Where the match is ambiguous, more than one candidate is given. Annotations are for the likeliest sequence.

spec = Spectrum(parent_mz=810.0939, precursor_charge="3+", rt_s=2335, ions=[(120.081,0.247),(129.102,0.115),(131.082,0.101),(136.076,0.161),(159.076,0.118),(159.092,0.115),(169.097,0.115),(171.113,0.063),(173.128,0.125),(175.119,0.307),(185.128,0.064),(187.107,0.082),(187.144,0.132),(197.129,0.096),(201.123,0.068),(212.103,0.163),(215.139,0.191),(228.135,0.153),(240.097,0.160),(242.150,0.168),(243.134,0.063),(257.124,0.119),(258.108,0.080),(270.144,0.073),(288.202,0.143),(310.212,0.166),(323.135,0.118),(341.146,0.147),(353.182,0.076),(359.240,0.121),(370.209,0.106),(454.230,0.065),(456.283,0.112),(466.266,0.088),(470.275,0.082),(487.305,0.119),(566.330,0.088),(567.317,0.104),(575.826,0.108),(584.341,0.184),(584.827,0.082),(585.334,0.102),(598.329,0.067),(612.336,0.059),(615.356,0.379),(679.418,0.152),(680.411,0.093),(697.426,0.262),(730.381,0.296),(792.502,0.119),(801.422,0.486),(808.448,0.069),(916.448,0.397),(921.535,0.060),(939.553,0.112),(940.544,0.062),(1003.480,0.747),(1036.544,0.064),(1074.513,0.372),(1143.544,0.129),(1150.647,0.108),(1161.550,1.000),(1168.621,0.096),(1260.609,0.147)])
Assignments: internal SA-CO at 131.082, internal SA at 159.076, internal VS-H2O at 169.097, internal TV-CO at 173.128, y1 at 175.119, internal AL at 185.128, internal VS at 187.107, a2 at 187.144, b2-H2O at 197.129, internal TV at 201.123, b2 at 215.139, internal EQ-H2O at 240.097, internal IQ at 242.150, internal LE at 243.134, internal QQ at 257.124, internal EQ at 258.108, y2 at 288.202, b3-H2O at 310.212, y3 at 359.240, internal IQQ at 370.209, b4 at 456.283, y4-NH3 at 470.275, y4 at 487.305, b5-H2O at 566.330, b5-NH3 at 567.317, b5 at 584.341, y5-NH3 at 598.329, y5 at 615.356, b6-H2O at 679.418, b6 at 697.426, y6 at 730.381, b7-H2O at 792.502, y7 at 801.422, y8 at 916.448, b8-H2O at 921.535, b8 at 939.553, y9 at 1003.480, y10 at 1074.513, y11-H2O at 1143.544, b10-H2O at 1150.647, y11 at 1161.550, y12 at 1260.609
Rank 1: LTIQQLLEQTVSASDADQQALR
Confidence: almost certain, 99%
Elemental formula: C102H174N30O38; Theoretical neutral mass: 2427.2605 Da; Precursor mass error: -0.3 ppm; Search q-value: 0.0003; Order taken from the database: L1-T2, I3-Q4, L7-E8, Q9-T10

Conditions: Sampled organism(s): Homo sapiens. Sample conditions: material: cord blood serum; clinical group: HLA-conferred type 1 diabetes risk; time: birth. Proteolysis was carried out with trypsin. How were the spectra acquired? On Q Exactive HF, using HCD.